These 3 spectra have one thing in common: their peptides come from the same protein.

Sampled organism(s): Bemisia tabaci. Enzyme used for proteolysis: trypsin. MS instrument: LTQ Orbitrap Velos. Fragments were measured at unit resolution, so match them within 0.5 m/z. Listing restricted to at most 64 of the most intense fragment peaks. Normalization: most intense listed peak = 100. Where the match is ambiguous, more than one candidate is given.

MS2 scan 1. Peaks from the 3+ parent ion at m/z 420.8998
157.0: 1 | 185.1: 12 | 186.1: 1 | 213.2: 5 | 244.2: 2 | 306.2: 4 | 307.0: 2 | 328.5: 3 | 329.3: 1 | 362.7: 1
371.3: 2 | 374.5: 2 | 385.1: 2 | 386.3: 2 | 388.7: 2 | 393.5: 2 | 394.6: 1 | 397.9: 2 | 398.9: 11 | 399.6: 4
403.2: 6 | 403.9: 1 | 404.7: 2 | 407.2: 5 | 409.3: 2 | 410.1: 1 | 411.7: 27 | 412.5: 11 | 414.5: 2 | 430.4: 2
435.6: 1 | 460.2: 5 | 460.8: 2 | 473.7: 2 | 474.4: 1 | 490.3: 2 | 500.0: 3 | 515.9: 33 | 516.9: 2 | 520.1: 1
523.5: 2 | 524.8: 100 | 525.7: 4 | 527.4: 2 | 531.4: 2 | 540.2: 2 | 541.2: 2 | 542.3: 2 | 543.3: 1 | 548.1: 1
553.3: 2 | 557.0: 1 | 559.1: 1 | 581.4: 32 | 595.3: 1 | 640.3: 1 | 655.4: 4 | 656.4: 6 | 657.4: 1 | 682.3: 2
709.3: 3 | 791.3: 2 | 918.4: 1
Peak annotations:
mz,ion
244.2,y2
524.8,y9 2+
581.4,y10 2+
213.2,b2
527.4,b5
656.4,b6
515.9,y9-H2O 2+
185.1,a2
657.4,b6 isotope
Match: VIEKGEDFVPK
Conf.: 99%

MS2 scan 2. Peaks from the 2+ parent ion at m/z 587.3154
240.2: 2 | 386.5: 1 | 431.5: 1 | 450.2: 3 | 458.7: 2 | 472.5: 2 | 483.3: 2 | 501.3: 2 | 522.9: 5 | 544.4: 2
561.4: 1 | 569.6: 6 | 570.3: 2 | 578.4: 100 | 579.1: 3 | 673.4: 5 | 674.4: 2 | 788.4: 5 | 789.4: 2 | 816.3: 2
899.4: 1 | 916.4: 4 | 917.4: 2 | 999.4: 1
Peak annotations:
mz,ion
544.4,y4
673.4,y5
788.4,y6
916.4,y7
522.9,y8 2+
578.4,precursor-H2O 2+
579.1,precursor-NH3 2+
674.4,y5 isotope
789.4,y6 isotope
917.4,y7 isotope
Match: EKQDELQKR
Conf.: 99%

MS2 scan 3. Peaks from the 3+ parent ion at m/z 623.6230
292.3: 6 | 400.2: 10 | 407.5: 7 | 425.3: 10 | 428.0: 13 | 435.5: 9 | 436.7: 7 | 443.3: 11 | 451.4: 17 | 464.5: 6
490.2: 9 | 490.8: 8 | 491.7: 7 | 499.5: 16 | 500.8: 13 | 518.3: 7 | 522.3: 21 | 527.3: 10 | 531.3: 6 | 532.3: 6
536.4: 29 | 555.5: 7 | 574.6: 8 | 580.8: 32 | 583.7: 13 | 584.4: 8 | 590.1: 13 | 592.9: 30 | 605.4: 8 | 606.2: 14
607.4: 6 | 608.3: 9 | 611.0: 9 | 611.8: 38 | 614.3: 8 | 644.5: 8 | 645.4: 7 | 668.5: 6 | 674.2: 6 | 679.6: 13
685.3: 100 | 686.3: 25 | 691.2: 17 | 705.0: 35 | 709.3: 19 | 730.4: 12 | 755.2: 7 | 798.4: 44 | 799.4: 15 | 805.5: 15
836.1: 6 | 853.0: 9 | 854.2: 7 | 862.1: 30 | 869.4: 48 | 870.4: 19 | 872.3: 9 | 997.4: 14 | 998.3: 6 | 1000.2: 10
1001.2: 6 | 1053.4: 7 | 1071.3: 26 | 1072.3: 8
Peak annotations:
mz,ion
522.3,y4
685.3,y5
798.4,y6
869.4,y7
435.5,y7 2+
997.4,y8
499.5,y8 2+
580.8,y9 2+
705.0,y11 2+
608.3,b5
709.3,b6
872.3,b7
500.8,b8 2+
1071.3,b9
536.4,b9 2+
592.9,b10 2+
674.2,b11 2+
805.5,b13 2+
862.1,b14 2+
490.2,y8-H2O 2+
590.1,b5-H2O
691.2,b6-H2O
1053.4,b9-H2O
527.3,b9-H2O 2+
583.7,b10-H2O 2+
853.0,b14-H2O 2+
686.3,y5 isotope
799.4,y6 isotope
998.3,y8 isotope
1072.3,b9 isotope
Match: EDSEFTYQALYDFIK
Conf.: 99%

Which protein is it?
Endoplasmic reticulum resident protein 29 (BEMITA_LOCUS688, A0A9P0A0Y6).

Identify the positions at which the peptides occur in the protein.
EDSEFTYQALYDFIK (122-136), VIEKGEDFVPK (202-212), EKQDELQKR (228-236).

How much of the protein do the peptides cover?
35 of 250 amino acid residues (14%).